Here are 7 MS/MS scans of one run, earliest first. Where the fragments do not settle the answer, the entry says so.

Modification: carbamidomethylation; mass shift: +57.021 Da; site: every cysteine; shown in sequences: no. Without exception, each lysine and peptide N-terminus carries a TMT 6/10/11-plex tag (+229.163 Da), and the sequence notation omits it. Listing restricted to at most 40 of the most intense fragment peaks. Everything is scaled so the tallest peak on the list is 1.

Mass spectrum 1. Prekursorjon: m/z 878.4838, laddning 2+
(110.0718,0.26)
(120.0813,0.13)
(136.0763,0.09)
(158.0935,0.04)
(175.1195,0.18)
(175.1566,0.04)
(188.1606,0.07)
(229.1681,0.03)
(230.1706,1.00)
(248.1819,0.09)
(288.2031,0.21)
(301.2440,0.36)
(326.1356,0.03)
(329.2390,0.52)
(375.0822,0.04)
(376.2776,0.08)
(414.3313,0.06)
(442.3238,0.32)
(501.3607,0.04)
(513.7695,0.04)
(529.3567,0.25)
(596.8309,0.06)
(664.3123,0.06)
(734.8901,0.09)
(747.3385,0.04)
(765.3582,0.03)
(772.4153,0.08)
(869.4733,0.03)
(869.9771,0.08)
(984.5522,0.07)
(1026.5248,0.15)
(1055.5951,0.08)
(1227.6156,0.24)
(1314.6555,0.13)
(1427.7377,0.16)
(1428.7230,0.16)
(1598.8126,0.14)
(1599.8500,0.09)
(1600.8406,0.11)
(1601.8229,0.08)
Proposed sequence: VLSPAGTEAHFELR (99%)
Fragment annotation:
(110.0718,0.26) <H immonium>
(120.0813,0.13) <F immonium>
(136.0763,0.09) <n/a>
(158.0935,0.04) <y1-NH3>
(175.1195,0.18) <y1>
(175.1566,0.04) <n/a>
(188.1606,0.07) <n/a>
(229.1681,0.03) <n/a>
(230.1706,1.00) <intact tag>
(248.1819,0.09) <n/a>
(288.2031,0.21) <y2>
(301.2440,0.36) <a1>
(326.1356,0.03) <n/a>
(329.2390,0.52) <b1>
(375.0822,0.04) <n/a>
(376.2776,0.08) <n/a>
(414.3313,0.06) <a2>
(442.3238,0.32) <b2>
(501.3607,0.04) <a3>
(513.7695,0.04) <n/a>
(529.3567,0.25) <b3>
(596.8309,0.06) <b10(2+)>
(664.3123,0.06) <n/a>
(734.8901,0.09) <b12(2+)>
(747.3385,0.04) <n/a>
(765.3582,0.03) <n/a>
(772.4153,0.08) <y6>
(869.4733,0.03) <prec-H2O(2+)>
(869.9771,0.08) <prec-NH3(2+)>
(984.5522,0.07) <b8>
(1026.5248,0.15) <n/a>
(1055.5951,0.08) <b9>
(1227.6156,0.24) <y11>
(1314.6555,0.13) <y12>
(1427.7377,0.16) <y13>
(1428.7230,0.16) <n/a>
(1598.8126,0.14) <n/a>
(1599.8500,0.09) <n/a>
(1600.8406,0.11) <n/a>
(1601.8229,0.08) <n/a>

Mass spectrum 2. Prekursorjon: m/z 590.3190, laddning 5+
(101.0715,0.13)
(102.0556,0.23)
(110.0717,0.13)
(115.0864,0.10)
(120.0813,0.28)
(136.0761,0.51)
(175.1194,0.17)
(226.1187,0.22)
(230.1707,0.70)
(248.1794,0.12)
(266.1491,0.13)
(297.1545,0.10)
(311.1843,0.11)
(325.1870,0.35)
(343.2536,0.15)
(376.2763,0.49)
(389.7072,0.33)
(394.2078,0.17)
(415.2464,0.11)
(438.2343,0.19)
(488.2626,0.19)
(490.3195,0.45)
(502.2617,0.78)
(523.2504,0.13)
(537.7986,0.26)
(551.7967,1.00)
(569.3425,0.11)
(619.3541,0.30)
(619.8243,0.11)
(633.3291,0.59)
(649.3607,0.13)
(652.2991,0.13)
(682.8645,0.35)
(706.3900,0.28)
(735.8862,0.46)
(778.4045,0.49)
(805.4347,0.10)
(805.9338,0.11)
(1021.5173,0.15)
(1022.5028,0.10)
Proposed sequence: GQPHEPQVYVLPPAQEELSENK (99%)
Fragment annotation:
(101.0715,0.13) <Q immonium>
(102.0556,0.23) <E immonium>
(110.0717,0.13) <H immonium>
(115.0864,0.10) <n/a>
(120.0813,0.28) <n/a>
(136.0761,0.51) <Y immonium>
(175.1194,0.17) <n/a>
(226.1187,0.22) <QP internal>
(230.1707,0.70) <intact tag>
(248.1794,0.12) <n/a>
(266.1491,0.13) <PPA internal>
(297.1545,0.10) <PAQ internal>
(311.1843,0.11) <n/a>
(325.1870,0.35) <b4(2+)>
(343.2536,0.15) <n/a>
(376.2763,0.49) <y1>
(389.7072,0.33) <b5(2+)>
(394.2078,0.17) <PPAQ internal>
(415.2464,0.11) <b2>
(438.2343,0.19) <b6(2+)>
(488.2626,0.19) <n/a>
(490.3195,0.45) <y2>
(502.2617,0.78) <b7(2+)>
(523.2504,0.13) <PPAQE internal>
(537.7986,0.26) <n/a>
(551.7967,1.00) <b8(2+)>
(569.3425,0.11) <n/a>
(619.3541,0.30) <y3>
(619.8243,0.11) <n/a>
(633.3291,0.59) <b9(2+)>
(649.3607,0.13) <b4>
(652.2991,0.13) <PPAQEE internal>
(682.8645,0.35) <b10(2+)>
(706.3900,0.28) <y4>
(735.8862,0.46) <y11(2+)>
(778.4045,0.49) <b5>
(805.4347,0.10) <n/a>
(805.9338,0.11) <n/a>
(1021.5173,0.15) <n/a>
(1022.5028,0.10) <n/a>

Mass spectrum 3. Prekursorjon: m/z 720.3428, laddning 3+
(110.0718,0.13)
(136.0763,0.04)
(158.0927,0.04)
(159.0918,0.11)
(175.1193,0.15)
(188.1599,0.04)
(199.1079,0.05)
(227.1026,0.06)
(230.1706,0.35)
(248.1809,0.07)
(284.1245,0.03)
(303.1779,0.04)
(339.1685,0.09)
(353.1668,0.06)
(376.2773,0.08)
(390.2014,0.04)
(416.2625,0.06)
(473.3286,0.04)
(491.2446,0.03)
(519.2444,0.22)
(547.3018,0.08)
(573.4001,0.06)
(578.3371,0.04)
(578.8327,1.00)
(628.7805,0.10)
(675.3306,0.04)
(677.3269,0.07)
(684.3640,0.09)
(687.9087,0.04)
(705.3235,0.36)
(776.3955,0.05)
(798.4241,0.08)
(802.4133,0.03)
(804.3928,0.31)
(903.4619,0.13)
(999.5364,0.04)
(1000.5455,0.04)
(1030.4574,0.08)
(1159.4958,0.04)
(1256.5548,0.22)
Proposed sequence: CEWVVPEGCEHMLAGR (99%)
Fragment annotation:
(110.0718,0.13) <H immonium>
(136.0763,0.04) <n/a>
(158.0927,0.04) <y1-NH3>
(159.0918,0.11) <W immonium>
(175.1193,0.15) <y1>
(188.1599,0.04) <n/a>
(199.1079,0.05) <PE-CO internal>
(227.1026,0.06) <PE internal>
(230.1706,0.35) <intact tag>
(248.1809,0.07) <n/a>
(284.1245,0.03) <PEG internal>
(303.1779,0.04) <y3>
(339.1685,0.09) <n/a>
(353.1668,0.06) <n/a>
(376.2773,0.08) <n/a>
(390.2014,0.04) <b1>
(416.2625,0.06) <y4>
(473.3286,0.04) <n/a>
(491.2446,0.03) <a2>
(519.2444,0.22) <b2>
(547.3018,0.08) <y5>
(573.4001,0.06) <n/a>
(578.3371,0.04) <n/a>
(578.8327,1.00) <n/a>
(628.7805,0.10) <y11(2+)>
(675.3306,0.04) <n/a>
(677.3269,0.07) <a3>
(684.3640,0.09) <y6>
(687.9087,0.04) <n/a>
(705.3235,0.36) <b3>
(776.3955,0.05) <a4>
(798.4241,0.08) <n/a>
(802.4133,0.03) <n/a>
(804.3928,0.31) <b4>
(903.4619,0.13) <b5>
(999.5364,0.04) <n/a>
(1000.5455,0.04) <n/a>
(1030.4574,0.08) <y9>
(1159.4958,0.04) <y10>
(1256.5548,0.22) <y11>

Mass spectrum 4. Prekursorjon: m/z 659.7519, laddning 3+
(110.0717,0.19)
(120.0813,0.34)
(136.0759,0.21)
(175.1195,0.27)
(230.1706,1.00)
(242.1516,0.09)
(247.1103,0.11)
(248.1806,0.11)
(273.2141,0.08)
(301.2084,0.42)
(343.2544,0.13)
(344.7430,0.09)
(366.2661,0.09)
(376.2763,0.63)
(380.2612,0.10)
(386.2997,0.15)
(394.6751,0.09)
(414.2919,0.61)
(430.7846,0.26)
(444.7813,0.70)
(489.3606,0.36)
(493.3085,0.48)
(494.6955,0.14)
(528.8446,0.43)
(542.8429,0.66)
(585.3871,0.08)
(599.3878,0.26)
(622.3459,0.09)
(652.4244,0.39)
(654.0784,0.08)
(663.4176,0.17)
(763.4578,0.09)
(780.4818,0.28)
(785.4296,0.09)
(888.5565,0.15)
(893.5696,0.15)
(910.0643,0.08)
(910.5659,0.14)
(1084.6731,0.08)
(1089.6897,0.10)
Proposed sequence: TKAEPVIQYLK (99%)
Fragment annotation:
(110.0717,0.19) <n/a>
(120.0813,0.34) <n/a>
(136.0759,0.21) <Y immonium>
(175.1195,0.27) <n/a>
(230.1706,1.00) <intact tag>
(242.1516,0.09) <IQ internal>
(247.1103,0.11) <n/a>
(248.1806,0.11) <n/a>
(273.2141,0.08) <n/a>
(301.2084,0.42) <n/a>
(343.2544,0.13) <n/a>
(344.7430,0.09) <b2(2+)>
(366.2661,0.09) <n/a>
(376.2763,0.63) <y1>
(380.2612,0.10) <b3(2+)>
(386.2997,0.15) <n/a>
(394.6751,0.09) <n/a>
(414.2919,0.61) <n/a>
(430.7846,0.26) <n/a>
(444.7813,0.70) <b4(2+)>
(489.3606,0.36) <y2>
(493.3085,0.48) <b5(2+)>
(494.6955,0.14) <n/a>
(528.8446,0.43) <n/a>
(542.8429,0.66) <b6(2+)>
(585.3871,0.08) <n/a>
(599.3878,0.26) <b7(2+)>
(622.3459,0.09) <n/a>
(652.4244,0.39) <y3>
(654.0784,0.08) <prec-NH3(3+)>
(663.4176,0.17) <b8(2+)>
(763.4578,0.09) <y4-NH3>
(780.4818,0.28) <y4>
(785.4296,0.09) <n/a>
(888.5565,0.15) <b4>
(893.5696,0.15) <y5>
(910.0643,0.08) <n/a>
(910.5659,0.14) <n/a>
(1084.6731,0.08) <b6>
(1089.6897,0.10) <y7>

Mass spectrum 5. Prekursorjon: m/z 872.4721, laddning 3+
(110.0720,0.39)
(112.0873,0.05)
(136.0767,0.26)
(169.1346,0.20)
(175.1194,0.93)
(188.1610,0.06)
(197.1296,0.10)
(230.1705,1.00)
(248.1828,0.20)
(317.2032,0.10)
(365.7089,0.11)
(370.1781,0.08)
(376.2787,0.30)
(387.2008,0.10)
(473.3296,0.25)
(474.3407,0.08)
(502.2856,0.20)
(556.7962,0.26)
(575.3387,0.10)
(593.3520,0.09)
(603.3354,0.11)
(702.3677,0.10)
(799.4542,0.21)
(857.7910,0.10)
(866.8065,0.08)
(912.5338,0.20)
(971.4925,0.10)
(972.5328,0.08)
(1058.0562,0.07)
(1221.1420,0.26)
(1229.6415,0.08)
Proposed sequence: SGQTPVLIIYSDTNRPSGIPDR (90%)
Fragment annotation:
(110.0720,0.39) <n/a>
(112.0873,0.05) <R-NH3 immonium>
(136.0767,0.26) <Y immonium>
(169.1346,0.20) <PV-CO internal>
(175.1194,0.93) <y1>
(188.1610,0.06) <n/a>
(197.1296,0.10) <PV internal>
(230.1705,1.00) <intact tag>
(248.1828,0.20) <n/a>
(317.2032,0.10) <b1>
(365.7089,0.11) <n/a>
(370.1781,0.08) <y3-NH3>
(376.2787,0.30) <n/a>
(387.2008,0.10) <y3>
(473.3296,0.25) <n/a>
(474.3407,0.08) <n/a>
(502.2856,0.20) <b3>
(556.7962,0.26) <y10(2+)>
(575.3387,0.10) <a4>
(593.3520,0.09) <n/a>
(603.3354,0.11) <b4>
(702.3677,0.10) <n/a>
(799.4542,0.21) <b6>
(857.7910,0.10) <n/a>
(866.8065,0.08) <prec-NH3(3+)>
(912.5338,0.20) <b7>
(971.4925,0.10) <n/a>
(972.5328,0.08) <n/a>
(1058.0562,0.07) <n/a>
(1221.1420,0.26) <b21(2+)>
(1229.6415,0.08) <n/a>

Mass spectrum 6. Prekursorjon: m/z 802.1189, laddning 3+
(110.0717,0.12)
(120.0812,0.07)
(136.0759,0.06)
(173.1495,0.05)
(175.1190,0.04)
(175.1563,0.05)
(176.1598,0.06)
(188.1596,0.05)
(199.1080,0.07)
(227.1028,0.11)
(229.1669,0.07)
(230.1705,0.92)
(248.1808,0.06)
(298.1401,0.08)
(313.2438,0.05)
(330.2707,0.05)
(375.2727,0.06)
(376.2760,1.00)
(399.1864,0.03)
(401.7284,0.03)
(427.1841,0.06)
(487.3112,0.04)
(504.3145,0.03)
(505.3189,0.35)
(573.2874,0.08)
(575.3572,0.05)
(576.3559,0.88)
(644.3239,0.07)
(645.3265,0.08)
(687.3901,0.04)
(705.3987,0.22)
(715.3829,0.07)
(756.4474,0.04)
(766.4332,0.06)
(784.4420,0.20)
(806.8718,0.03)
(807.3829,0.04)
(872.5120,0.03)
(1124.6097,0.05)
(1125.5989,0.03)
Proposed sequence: SLHELFGDKLCTVASLR (60%) / anything else (40%)
Fragment annotation:
(110.0717,0.12) <H immonium>
(120.0812,0.07) <F immonium>
(136.0759,0.06) <n/a>
(173.1495,0.05) <n/a>
(175.1190,0.04) <y1>
(175.1563,0.05) <n/a>
(176.1598,0.06) <n/a>
(188.1596,0.05) <n/a>
(199.1080,0.07) <n/a>
(227.1028,0.11) <n/a>
(229.1669,0.07) <n/a>
(230.1705,0.92) <intact tag>
(248.1808,0.06) <n/a>
(298.1401,0.08) <n/a>
(313.2438,0.05) <n/a>
(330.2707,0.05) <n/a>
(375.2727,0.06) <n/a>
(376.2760,1.00) <n/a>
(399.1864,0.03) <n/a>
(401.7284,0.03) <n/a>
(427.1841,0.06) <n/a>
(487.3112,0.04) <n/a>
(504.3145,0.03) <n/a>
(505.3189,0.35) <n/a>
(573.2874,0.08) <n/a>
(575.3572,0.05) <n/a>
(576.3559,0.88) <n/a>
(644.3239,0.07) <n/a>
(645.3265,0.08) <n/a>
(687.3901,0.04) <y10-H2O(2+)>
(705.3987,0.22) <n/a>
(715.3829,0.07) <n/a>
(756.4474,0.04) <n/a>
(766.4332,0.06) <n/a>
(784.4420,0.20) <n/a>
(806.8718,0.03) <n/a>
(807.3829,0.04) <n/a>
(872.5120,0.03) <n/a>
(1124.6097,0.05) <n/a>
(1125.5989,0.03) <n/a>

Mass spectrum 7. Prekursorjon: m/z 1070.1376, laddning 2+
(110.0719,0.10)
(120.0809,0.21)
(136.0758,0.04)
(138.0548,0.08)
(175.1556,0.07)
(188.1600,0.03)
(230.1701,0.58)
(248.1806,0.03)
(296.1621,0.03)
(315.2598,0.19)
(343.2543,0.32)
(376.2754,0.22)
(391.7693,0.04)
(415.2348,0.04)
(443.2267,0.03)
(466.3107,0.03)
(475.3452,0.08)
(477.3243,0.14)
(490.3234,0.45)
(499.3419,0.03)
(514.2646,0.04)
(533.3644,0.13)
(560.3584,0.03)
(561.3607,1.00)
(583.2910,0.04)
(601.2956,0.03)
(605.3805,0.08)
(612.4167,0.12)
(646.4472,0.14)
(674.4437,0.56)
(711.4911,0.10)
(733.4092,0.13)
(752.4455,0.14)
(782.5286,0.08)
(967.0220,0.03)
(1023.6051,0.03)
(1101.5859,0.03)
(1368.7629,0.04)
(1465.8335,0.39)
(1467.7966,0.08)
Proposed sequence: IFAIPPTFASIFQTK (99%)
Fragment annotation:
(110.0719,0.10) <n/a>
(120.0809,0.21) <F immonium>
(136.0758,0.04) <n/a>
(138.0548,0.08) <n/a>
(175.1556,0.07) <n/a>
(188.1600,0.03) <n/a>
(230.1701,0.58) <intact tag>
(248.1806,0.03) <n/a>
(296.1621,0.03) <PPT internal>
(315.2598,0.19) <a1>
(343.2543,0.32) <b1>
(376.2754,0.22) <y1>
(391.7693,0.04) <n/a>
(415.2348,0.04) <n/a>
(443.2267,0.03) <PPTF internal>
(466.3107,0.03) <n/a>
(475.3452,0.08) <n/a>
(477.3243,0.14) <y2>
(490.3234,0.45) <b2>
(499.3419,0.03) <n/a>
(514.2646,0.04) <PPTFA internal>
(533.3644,0.13) <a3>
(560.3584,0.03) <n/a>
(561.3607,1.00) <b3>
(583.2910,0.04) <n/a>
(601.2956,0.03) <PPTFAS internal>
(605.3805,0.08) <y3>
(612.4167,0.12) <n/a>
(646.4472,0.14) <a4>
(674.4437,0.56) <b4>
(711.4911,0.10) <n/a>
(733.4092,0.13) <y11(2+)>
(752.4455,0.14) <y4>
(782.5286,0.08) <n/a>
(967.0220,0.03) <n/a>
(1023.6051,0.03) <y7>
(1101.5859,0.03) <n/a>
(1368.7629,0.04) <y10>
(1465.8335,0.39) <y11>
(1467.7966,0.08) <n/a>

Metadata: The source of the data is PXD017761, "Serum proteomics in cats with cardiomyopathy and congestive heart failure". The sample is from Felis catus. Conditions of this sample: material: serum. The protease here was trypsin. Spectra from Q Exactive.